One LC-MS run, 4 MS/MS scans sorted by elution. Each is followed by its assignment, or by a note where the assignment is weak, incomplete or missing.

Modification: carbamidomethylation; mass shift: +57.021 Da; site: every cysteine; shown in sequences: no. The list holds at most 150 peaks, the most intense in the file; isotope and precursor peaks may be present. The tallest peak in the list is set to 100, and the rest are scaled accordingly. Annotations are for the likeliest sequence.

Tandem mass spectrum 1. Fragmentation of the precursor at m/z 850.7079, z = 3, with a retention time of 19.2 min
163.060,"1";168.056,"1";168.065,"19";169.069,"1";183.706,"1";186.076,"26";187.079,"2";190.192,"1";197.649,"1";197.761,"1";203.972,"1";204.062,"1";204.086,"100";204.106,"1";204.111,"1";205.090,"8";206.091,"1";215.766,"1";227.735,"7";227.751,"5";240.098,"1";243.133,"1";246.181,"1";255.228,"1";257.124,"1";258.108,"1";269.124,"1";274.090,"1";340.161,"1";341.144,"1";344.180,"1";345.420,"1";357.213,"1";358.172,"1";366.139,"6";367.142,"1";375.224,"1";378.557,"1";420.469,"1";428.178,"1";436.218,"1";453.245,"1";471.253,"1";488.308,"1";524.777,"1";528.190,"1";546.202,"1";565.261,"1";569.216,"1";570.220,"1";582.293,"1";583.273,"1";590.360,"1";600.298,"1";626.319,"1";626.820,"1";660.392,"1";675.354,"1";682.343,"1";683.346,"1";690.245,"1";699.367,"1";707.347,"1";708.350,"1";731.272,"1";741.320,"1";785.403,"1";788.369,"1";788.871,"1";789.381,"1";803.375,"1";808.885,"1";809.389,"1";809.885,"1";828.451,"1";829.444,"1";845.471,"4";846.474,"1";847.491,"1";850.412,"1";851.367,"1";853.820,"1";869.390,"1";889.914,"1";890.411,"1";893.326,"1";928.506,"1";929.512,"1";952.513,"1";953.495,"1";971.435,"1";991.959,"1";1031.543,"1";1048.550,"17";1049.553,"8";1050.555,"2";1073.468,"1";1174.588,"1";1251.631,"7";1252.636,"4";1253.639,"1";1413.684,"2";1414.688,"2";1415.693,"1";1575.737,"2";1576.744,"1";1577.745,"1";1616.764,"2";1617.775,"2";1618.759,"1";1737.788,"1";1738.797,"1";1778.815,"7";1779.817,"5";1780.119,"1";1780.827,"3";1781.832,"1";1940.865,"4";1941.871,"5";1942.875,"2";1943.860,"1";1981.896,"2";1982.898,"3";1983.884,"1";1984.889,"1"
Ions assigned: no assignments
Candidate: unassigned
Neutral mass: 2549.102 Da

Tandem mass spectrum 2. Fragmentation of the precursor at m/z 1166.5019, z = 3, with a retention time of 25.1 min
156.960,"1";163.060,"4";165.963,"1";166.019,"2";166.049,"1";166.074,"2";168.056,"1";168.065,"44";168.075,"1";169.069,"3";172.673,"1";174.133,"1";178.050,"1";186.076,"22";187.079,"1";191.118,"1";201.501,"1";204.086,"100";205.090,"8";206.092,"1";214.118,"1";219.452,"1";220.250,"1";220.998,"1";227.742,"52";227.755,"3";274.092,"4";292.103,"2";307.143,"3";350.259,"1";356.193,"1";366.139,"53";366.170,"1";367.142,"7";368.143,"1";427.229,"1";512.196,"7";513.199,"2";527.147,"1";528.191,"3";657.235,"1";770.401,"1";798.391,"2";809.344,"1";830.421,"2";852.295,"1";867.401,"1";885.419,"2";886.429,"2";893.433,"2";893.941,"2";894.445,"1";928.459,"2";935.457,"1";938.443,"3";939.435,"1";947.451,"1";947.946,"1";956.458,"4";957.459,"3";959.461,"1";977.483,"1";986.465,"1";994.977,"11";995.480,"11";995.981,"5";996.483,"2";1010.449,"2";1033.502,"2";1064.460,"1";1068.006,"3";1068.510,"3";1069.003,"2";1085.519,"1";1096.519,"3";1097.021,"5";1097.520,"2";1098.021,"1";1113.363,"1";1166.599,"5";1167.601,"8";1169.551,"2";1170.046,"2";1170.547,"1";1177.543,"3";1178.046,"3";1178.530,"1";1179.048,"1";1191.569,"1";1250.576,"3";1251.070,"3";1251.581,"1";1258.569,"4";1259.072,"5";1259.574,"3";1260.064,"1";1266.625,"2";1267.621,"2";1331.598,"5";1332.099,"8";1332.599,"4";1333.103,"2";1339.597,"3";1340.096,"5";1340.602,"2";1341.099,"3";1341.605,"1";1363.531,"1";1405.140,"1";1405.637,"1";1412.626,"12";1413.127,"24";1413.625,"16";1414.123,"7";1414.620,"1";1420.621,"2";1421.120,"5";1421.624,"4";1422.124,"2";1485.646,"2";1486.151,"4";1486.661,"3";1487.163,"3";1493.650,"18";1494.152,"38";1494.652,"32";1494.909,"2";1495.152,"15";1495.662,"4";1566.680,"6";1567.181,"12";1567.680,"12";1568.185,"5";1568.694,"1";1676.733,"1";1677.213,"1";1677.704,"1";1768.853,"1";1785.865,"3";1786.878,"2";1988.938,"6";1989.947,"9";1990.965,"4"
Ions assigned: 307.143: y(2); 830.421: y(7); 356.193: b(3); 798.391: b(7); 885.419: b(8); 956.458: b(9); 1266.625: b(12); 938.443: b(9)-H2O; 770.401: a(7); 928.459: a(9); 168.065: oxonium HexNAc-2H2O; 186.076: oxonium HexNAc-H2O; 204.086: oxonium HexNAc; 366.139: oxonium HexHexNAc; 512.196: oxonium HexHexNAcFuc; 528.191: oxonium Hex2HexNAc; 893.433: Y0²⁺; 994.977: Y1²⁺; 1068.006: Y1+Fuc²⁺; 1096.519: Y2²⁺; 1169.551: Y2+Fuc²⁺; 1177.543: Y3²⁺; 1258.569: Y4²⁺; 1339.597: Y5²⁺; 1785.865: Y0; 1988.938: Y1; 214.118: internal-NV; 427.229: internal-NVNV; 169.069: oxonium HexNAc-2H2O 13C; 187.079: oxonium HexNAc-H2O 13C; 205.090: oxonium HexNAc 13C; 206.092: oxonium HexNAc 13C2; 367.142: oxonium HexHexNAc 13C; 368.143: oxonium HexHexNAc 13C2; 513.199: oxonium HexHexNAcFuc 13C; 886.429: b(8) 13C; 893.941: Y0²⁺ 13C; 894.445: Y0²⁺ 13C2; 957.459: b(9) 13C; 995.480: Y1²⁺ 13C; 995.981: Y1²⁺ 13C2; 996.483: Y1²⁺ 13C3; 1068.510: Y1+Fuc²⁺ 13C; 1069.003: Y1+Fuc²⁺ 13C2; 1097.021: Y2²⁺ 13C; 1097.520: Y2²⁺ 13C2; 1098.021: Y2²⁺ 13C3; 1170.046: Y2+Fuc²⁺ 13C; 1170.547: Y2+Fuc²⁺ 13C2; 1178.046: Y3²⁺ 13C; 1259.072: Y4²⁺ 13C; 1259.574: Y4²⁺ 13C2; 1267.621: b(12) 13C; 1340.096: Y5²⁺ 13C; 1340.602: Y5²⁺ 13C2; 1341.099: Y5²⁺ 13C3; 1786.878: Y0 13C; 1989.947: Y1 13C; 1990.965: Y1 13C2
Candidate: LNQASFHSAPNVNVCK, glycosylated (about 1712 Da of glycan, composition uncertain)
Assignment confidence: probable, 90%
Also possible: none
Neutral mass: 3496.484 Da

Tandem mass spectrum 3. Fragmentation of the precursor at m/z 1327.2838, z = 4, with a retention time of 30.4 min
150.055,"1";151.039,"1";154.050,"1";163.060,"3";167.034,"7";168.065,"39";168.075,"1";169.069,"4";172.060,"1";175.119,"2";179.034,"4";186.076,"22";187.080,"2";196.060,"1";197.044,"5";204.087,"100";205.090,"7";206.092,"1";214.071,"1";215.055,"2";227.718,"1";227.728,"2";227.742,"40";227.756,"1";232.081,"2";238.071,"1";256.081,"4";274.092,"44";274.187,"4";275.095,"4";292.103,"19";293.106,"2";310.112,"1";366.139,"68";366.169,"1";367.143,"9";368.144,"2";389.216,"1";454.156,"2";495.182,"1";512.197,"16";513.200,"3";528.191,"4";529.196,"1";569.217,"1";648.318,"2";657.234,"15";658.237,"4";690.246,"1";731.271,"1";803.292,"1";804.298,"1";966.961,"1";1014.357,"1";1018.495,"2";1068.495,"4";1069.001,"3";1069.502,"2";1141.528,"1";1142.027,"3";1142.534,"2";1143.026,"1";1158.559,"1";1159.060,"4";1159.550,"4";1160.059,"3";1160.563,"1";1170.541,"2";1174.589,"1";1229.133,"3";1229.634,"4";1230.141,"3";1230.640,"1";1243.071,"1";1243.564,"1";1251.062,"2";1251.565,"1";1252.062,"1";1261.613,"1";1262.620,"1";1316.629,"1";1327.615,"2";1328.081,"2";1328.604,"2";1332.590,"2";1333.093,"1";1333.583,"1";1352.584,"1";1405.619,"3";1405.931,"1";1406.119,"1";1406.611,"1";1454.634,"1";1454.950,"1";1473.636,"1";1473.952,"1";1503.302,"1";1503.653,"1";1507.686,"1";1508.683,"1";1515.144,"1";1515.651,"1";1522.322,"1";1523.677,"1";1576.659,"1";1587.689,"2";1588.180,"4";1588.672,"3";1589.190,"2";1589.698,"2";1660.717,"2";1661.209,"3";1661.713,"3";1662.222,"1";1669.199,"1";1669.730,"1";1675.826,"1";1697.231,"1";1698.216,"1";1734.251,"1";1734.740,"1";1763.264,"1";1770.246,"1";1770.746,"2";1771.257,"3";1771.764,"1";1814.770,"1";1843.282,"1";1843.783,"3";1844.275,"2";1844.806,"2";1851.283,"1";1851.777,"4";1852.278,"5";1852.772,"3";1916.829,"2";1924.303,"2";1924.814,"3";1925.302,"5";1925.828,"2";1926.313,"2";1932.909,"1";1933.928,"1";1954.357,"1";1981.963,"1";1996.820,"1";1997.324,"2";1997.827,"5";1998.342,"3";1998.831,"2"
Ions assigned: 175.119: y(1); 274.187: y(2); 648.318: y(5); 1018.495: y(8); 1174.589: y(10); 1261.613: y(11); 168.065: oxonium HexNAc-2H2O; 186.076: oxonium HexNAc-H2O; 204.087: oxonium HexNAc; 274.092: oxonium NeuAc-H2O; 292.103: oxonium NeuAc; 366.139: oxonium HexHexNAc; 512.197: oxonium HexHexNAcFuc; 528.191: oxonium Hex2HexNAc; 657.234: oxonium HexHexNAcNeuAc; 966.961: Y0²⁺; 1068.495: Y1²⁺; 1141.528: Y1+Fuc²⁺; 1251.062: Y3²⁺; 1932.909: Y0; 169.069: oxonium HexNAc-2H2O 13C; 187.080: oxonium HexNAc-H2O 13C; 205.090: oxonium HexNAc 13C; 206.092: oxonium HexNAc 13C2; 275.095: oxonium NeuAc-H2O 13C; 293.106: oxonium NeuAc 13C; 367.143: oxonium HexHexNAc 13C; 368.144: oxonium HexHexNAc 13C2; 513.200: oxonium HexHexNAcFuc 13C; 529.196: oxonium Hex2HexNAc 13C; 658.237: oxonium HexHexNAcNeuAc 13C; 1069.001: Y1²⁺ 13C; 1069.502: Y1²⁺ 13C2; 1142.027: Y1+Fuc²⁺ 13C; 1142.534: Y1+Fuc²⁺ 13C2; 1143.026: Y1+Fuc²⁺ 13C3; 1251.565: Y3²⁺ 13C; 1252.062: Y3²⁺ 13C2; 1262.620: y(11) 13C; 1933.928: Y0 13C
Candidate: SPQSN[Glycan:HexNAc6Hex7Fuc1NeuAc3]GTSGVEQICVDVR picked at isotope +1
Assignment confidence: probable, 90%
Also possible: none
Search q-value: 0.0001
Neutral mass: 5305.106 Da (M+1 peak)

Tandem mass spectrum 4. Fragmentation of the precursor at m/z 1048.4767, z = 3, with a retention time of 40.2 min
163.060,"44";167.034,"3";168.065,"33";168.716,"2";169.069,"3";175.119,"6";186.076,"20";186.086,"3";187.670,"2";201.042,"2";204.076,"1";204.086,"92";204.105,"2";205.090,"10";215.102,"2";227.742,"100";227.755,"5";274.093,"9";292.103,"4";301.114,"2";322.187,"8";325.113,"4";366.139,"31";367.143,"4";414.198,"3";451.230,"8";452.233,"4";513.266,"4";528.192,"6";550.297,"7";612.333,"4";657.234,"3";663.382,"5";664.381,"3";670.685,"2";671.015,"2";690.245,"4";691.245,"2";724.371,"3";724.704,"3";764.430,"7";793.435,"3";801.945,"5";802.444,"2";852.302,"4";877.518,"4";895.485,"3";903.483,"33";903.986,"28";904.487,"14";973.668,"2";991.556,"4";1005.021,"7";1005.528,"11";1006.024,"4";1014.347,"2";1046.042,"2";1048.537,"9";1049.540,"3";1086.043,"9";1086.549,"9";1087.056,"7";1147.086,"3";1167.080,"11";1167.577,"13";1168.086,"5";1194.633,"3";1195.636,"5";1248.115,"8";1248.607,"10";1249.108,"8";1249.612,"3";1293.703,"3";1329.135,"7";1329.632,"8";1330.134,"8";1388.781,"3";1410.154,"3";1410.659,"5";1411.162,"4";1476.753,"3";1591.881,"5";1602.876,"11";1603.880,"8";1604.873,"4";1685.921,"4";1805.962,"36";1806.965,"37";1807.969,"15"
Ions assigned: 175.119: y(1); 322.187: y(2); 451.230: y(3); 550.297: y(4); 663.382: y(5); 764.430: y(6); 877.518: y(7); 991.556: y(8); 1388.781: y(12); 215.102: b(2); 513.266: b(5); 612.333: b(6); 168.065: oxonium HexNAc-2H2O; 186.076: oxonium HexNAc-H2O; 204.086: oxonium HexNAc; 366.139: oxonium HexHexNAc; 528.192: oxonium Hex2HexNAc; 724.371: Y3³⁺; 801.945: Y0²⁺; 903.483: Y1²⁺; 1005.021: Y2²⁺; 1086.043: Y3²⁺; 1167.080: Y4²⁺; 1602.876: Y0; 1805.962: Y1; 186.086: internal-GQ; 301.114: internal-DGQ; 414.198: internal-DGQL; 169.069: oxonium HexNAc-2H2O 13C; 205.090: oxonium HexNAc 13C; 367.143: oxonium HexHexNAc 13C; 452.233: y(3) 13C; 664.381: y(5) 13C; 724.704: Y3³⁺ 13C; 802.444: Y0²⁺ 13C; 903.986: Y1²⁺ 13C; 904.487: Y1²⁺ 13C2; 1005.528: Y2²⁺ 13C; 1006.024: Y2²⁺ 13C2; 1086.549: Y3²⁺ 13C; 1087.056: Y3²⁺ 13C2; 1167.577: Y4²⁺ 13C; 1168.086: Y4²⁺ 13C2; 1603.880: Y0 13C; 1604.873: Y0 13C2; 1806.965: Y1 13C; 1807.969: Y1 13C2
Candidate: VDGQLVNLTLVEFR, glycosylated (about 1541 Da of glycan, composition uncertain)
Assignment confidence: probable, 90%
Also possible: none
Neutral mass: 3142.408 Da

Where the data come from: Digestion enzyme: trypsin. Spectra were acquired by HCD fragmentation.